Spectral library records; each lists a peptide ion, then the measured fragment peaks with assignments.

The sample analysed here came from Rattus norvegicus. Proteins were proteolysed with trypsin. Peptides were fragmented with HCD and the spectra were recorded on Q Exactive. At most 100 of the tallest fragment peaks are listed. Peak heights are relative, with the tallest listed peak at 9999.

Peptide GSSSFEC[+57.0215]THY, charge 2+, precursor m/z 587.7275
141.103/853
143.118/3796
145.061/3591 "b2"
147.077/2579
147.113/3659
156.077/1200
157.061/1370
158.093/1754
169.062/1043
171.113/2255
173.129/926
175.072/1551
175.119/9999
175.134/987
187.072/1784
193.109/1345
196.072/1826
201.086/1235
203.101/1470
207.113/3628
214.082/4352 "b3-H2O"
221.104/1181
226.083/1029
226.119/2259
228.137/925
232.141/1960
233.131/971
235.108/1413
238.082/875
239.115/2234
244.095/1010
244.129/1117
244.165/1101
249.125/1424
256.092/1619
257.162/2346
260.197/1093
261.125/773
261.157/2328
272.174/844
277.118/1474
283.104/2425
285.103/1346
286.117/946
288.203/1497
300.800/2195
301.115/1188 "b4-H2O"
303.178/883
304.130/2496
314.173/1717
317.220/1406
318.221/2452
319.140/9667 "y2"
324.349/947
328.128/824
342.210/946
361.183/1096
373.257/2398
399.145/1409 "internal C[+57.0215]TH"
413.225/891
420.188/3558 "y3"
428.670/1044 "y6++"
432.247/1538
433.250/5539
441.217/1014
458.309/1369
459.232/811
474.267/1025
528.187/1096 "internal EC[+57.0215]TH"
552.279/835
569.326/3869
570.340/6742
571.316/4049
580.216/7497 "y4"
585.336/1013
603.313/942
608.282/1258
647.261/816
669.345/1170
691.251/3334 "y5-H2O"
708.298/899
709.257/9850 "y5"
710.270/1660
714.376/1859
783.415/832
787.340/781
801.410/2099
856.329/8505 "b8"
914.488/2172
917.732/938
925.351/1107 "y7-H2O"
934.454/2975
943.354/4912 "y7"
947.417/2570
973.401/1056
996.599/817
1004.439/4543
1028.527/1161
1029.519/1890
1030.399/2124 "y8"
Certainty: very high, 99%

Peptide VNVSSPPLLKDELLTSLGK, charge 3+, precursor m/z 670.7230
144.081/855
147.113/1869 "y1"
152.106/512
157.098/970 "internal SP-CO"
159.092/876
169.098/2318
171.113/581 "internal LG"
173.129/839 "internal SL-CO"
175.119/1736
183.113/622 "internal SL-H2O"
183.149/810 "internal PL-CO"
185.093/539 "internal SP"
185.129/623
185.165/1374
186.124/2137 "a2"
197.093/2156 "b2-NH3"
199.181/794 "internal LL-CO"
200.140/587
201.125/1051 "internal SL"
204.135/1694 "y2"
211.145/824 "internal PL"
212.104/784
214.119/9999 "b2"
214.491/581
226.120/678
227.176/615 "internal LL"
233.166/787
249.125/731
251.155/648
268.165/822
283.144/698
310.177/629
317.218/900 "y3"
375.204/582
383.195/737 "b4-NH3"
454.691/546
505.302/921 "y5"
642.335/534
762.454/2788 "y14++"
849.484/684 "y16++"
899.520/880
975.539/856 "y9"
1103.626/917 "y10"
1127.524/627
1426.821/1356
Certainty: very high, 99%